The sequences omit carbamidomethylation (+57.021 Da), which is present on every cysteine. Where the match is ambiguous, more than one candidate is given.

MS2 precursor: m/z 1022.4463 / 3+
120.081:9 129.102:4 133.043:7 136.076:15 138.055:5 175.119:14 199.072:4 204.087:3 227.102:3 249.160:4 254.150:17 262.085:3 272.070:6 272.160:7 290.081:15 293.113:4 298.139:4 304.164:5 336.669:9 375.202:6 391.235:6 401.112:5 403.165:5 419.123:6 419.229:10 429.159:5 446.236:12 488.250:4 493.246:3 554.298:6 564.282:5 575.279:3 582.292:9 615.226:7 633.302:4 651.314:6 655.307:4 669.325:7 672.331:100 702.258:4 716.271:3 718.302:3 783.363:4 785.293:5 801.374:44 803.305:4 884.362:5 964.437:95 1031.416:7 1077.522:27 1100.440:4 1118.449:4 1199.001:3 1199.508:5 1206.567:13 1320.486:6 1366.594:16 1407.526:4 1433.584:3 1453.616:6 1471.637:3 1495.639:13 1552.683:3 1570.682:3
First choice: ASLFYSPTN[Deamidated]DADTSVECEIYEPEAAER
Confidence: 85%
Alternatives: none in contention
Mods: deamidation on N9
Elemental formula: C131H193N31O52S
Error: +1.3 ppm
Intensity explained: 86%
Backbone bonds with an ion: 16 of 26
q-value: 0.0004
Protein: Cystatin fetuin-B-type domain-containing protein (A0A8P4G3X5)
Position in protein: 238-264
Measured neutral mass: 3064.317 Da
Order not shown by the fragments: A1-L3, P7-V15
Interpreted peaks:
mz,ion
120.081,imm F
133.043,imm C(cam)
136.076,imm Y
175.119,y1+
227.102,internal EP
254.150,b3-H2O+
262.085,internal EC-CO
272.070,internal EC-H2O
272.160,b3+
290.081,internal EC
293.113,internal YE
298.139,internal PEA
304.164,y2+
336.669,y6++
375.202,y3+
391.235,a4+
401.112,internal ECE-H2O
403.165,internal CEI
419.123,internal ECE
419.229,b4+
429.159,internal PTN[Deamidated]D
446.236,y4+
554.298,a5+
564.282,b5-H2O+
575.279,y5+
582.292,b5+
615.226,internal PTN[Deamidated]DAD
651.314,b6-H2O+
655.307,y6-NH3+
669.325,b6+
672.331,y6+
783.363,y7-H2O+
801.374,y7+
964.437,y8+
1077.522,y9+
1199.001,y21++
1199.508,y21++ 13C
1206.567,y10+
1366.594,y11+
1453.616,b14-H2O+
1495.639,y12+
1552.683,b15-H2O+
1570.682,b15+

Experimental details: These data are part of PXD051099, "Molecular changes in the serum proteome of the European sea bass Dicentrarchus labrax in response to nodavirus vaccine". The sample was taken from Dicentrarchus labrax. Sample conditions: material: blood serum. The proteins had been digested by trypsin. The experiment used Orbitrap Exploris 480 as its mass spectrometer.